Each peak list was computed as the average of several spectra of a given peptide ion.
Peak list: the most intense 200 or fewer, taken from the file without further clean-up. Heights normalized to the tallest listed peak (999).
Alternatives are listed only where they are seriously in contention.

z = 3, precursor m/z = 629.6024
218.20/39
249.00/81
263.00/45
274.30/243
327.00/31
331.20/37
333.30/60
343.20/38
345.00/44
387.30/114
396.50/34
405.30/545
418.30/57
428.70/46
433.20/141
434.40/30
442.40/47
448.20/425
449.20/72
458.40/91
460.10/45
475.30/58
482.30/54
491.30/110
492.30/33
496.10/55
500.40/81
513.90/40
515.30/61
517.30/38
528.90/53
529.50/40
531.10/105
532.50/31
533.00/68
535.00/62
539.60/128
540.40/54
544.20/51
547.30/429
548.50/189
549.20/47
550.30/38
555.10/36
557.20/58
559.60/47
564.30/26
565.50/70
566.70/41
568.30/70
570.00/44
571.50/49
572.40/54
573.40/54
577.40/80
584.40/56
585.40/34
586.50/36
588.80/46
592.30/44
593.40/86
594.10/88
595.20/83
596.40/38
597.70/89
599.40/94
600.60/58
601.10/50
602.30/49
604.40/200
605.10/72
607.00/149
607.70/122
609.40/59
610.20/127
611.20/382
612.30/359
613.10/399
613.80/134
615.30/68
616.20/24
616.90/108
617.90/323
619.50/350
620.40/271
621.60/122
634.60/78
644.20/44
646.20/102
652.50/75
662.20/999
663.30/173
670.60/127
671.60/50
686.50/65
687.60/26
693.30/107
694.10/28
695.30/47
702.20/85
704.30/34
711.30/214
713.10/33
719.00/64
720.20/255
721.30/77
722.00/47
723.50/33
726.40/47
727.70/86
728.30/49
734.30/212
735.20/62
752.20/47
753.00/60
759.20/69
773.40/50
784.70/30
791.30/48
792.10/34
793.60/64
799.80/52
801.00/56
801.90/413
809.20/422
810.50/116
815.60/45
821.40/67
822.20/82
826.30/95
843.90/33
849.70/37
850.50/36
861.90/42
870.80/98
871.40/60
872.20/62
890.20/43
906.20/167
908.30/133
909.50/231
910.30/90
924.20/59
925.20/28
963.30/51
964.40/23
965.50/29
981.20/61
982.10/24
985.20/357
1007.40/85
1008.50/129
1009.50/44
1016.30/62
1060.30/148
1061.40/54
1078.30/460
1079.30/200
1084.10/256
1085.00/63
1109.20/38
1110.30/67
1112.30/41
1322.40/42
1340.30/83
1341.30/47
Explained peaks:
- 218.20: y2
- 448.20: y4
- 547.30: y5
- 274.30: y5 2+
- 662.20: y6
- 491.30: y9 2+
- 727.70: y14 2+
- 433.20: b4
- 619.50: b6
- 734.30: b7
- 1078.30: b11
- 613.10: b12 2+
- 1340.30: b13
- 720.20: b14 2+
- 870.80: b17 2+
- 604.40: b12-H2O 2+
- 711.30: b14-H2O 2+
- 826.30: b16-H2O 2+
- 405.30: y7 2+ or a4
- 539.60: b11 2+ or y10-H2O 2+
- 670.60: y13 2+ or b13 2+
- 809.20: y7 or y15 2+
- 906.20: b9 or y8-H2O
- 434.40: b4 M+1
- 449.20: y4 M+1
- 663.30: y6 M+1
- 735.20: b7 M+1
- 1079.30: b11 M+1
- 1341.30: b13 M+1
Best match: LGVYDADGDGDFDVDDAK (confidence 0.99)
Mods: none | Molecular formula: C80H115N19O34 | Calculated monoisotopic mass: 1885.7854 Da | Share of listed intensity explained: 39% | Cleavages seen: 10 of 17 | Order taken from the database: L1-Y4, D5-A6, G8-D9, G10-D11

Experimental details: Sample: Rattus norvegicus. Fragmentation by CID. Fragment tolerance: 0.5 m/z.